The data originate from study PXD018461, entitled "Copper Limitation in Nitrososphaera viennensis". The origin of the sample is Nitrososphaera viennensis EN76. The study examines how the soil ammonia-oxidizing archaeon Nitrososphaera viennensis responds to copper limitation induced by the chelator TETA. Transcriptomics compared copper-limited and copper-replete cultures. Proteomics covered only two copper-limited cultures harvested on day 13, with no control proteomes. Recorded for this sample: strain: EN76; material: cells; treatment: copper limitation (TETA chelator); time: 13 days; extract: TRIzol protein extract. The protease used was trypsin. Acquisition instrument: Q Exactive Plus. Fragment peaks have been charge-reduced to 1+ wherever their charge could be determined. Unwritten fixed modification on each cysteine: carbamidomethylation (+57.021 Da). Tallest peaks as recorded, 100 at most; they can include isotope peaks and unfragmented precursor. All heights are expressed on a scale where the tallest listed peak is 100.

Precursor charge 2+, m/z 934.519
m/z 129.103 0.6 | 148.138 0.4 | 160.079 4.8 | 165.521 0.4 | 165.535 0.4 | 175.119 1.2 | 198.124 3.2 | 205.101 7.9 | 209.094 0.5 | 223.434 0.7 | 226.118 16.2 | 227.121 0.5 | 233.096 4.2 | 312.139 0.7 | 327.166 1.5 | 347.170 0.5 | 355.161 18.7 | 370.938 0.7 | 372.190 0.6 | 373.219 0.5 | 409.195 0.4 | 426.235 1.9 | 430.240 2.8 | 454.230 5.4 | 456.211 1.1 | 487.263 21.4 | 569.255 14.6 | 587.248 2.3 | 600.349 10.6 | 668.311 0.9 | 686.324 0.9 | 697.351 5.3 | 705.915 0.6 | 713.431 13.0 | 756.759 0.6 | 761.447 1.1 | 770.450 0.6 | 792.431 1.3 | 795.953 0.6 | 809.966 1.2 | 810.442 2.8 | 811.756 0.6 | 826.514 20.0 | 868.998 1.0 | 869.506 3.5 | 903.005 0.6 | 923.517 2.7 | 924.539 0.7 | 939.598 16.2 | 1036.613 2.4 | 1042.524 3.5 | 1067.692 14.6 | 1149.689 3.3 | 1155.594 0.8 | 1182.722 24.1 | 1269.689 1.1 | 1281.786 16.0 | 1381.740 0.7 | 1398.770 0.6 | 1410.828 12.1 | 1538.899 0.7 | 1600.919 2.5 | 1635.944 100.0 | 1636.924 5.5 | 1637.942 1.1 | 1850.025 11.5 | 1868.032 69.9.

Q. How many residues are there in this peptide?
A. 17 residues in total.

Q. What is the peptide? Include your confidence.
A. MTPQEVDKIILIGGPTR
Estimated probability: 99%

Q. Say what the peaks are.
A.
y15: 1635.944
precursor: 1868.032
y11: 1182.722
y5: 487.263
y8: 826.514
int PQE: 355.161
int PQ: 226.118
y9: 939.598
y12: 1281.786
int PQEVD: 569.255
y10: 1067.692
y7: 713.431
y13: 1410.828
y6: 600.349
a2: 205.101
int PQEV: 454.230
int PQEVDK: 697.351
b2: 233.096
b9: 1042.524
int PQ-CO: 198.124
y4: 430.240
b5: 587.248
int TPQ: 327.166
y15-NH3++: 809.966
y1: 175.119
int TPQE: 456.211
y16++: 868.998
b6-H2O: 668.311
b6: 686.324
b3-H2O: 312.139
y14: 1538.899
y13++: 705.915
int PQ isotope: 227.121
y3: 373.219

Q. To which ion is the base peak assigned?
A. The peak at m/z 1635.944 is y15: the last 15 residues (PQEVDKIILIGGPTR), charge 1+.

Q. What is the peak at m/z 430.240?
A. Peak m/z 430.240 -> y4: the last 4 residues (GPTR), charge 1+.

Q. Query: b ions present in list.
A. b2, b5, b6 and b9.

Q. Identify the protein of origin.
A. Chaperone protein DnaK (dnaK, A0A060HMF2), residues 306 to 322.